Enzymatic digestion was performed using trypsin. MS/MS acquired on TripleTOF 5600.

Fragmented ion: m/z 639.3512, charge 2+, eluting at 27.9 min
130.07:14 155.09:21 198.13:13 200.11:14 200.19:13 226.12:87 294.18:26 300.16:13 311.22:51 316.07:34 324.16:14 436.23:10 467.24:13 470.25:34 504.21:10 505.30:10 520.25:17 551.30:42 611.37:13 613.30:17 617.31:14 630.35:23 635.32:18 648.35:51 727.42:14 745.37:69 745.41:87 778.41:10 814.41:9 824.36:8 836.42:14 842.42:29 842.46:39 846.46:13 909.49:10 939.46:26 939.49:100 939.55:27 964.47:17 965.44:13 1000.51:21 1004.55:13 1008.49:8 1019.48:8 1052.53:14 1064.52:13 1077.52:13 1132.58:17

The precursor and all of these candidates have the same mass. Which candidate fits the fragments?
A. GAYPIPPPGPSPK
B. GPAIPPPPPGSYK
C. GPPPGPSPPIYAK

B, peptide GPAIPPPPPGSYK. Matched b and y ion counts: 0 for A, 10 for B and 1 for C.

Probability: 0.99
Peak assignments: 155.09 is b_2, 198.13 is a_3, 226.12 is b_3, 436.23 is y_4-H2O, 470.25 is y_9++, 551.30 is y_5, 630.35 is b_7, 648.35 is y_6, 727.42 is b_8, 745.37 is y_7, 842.46 is y_8, 939.49 is y_9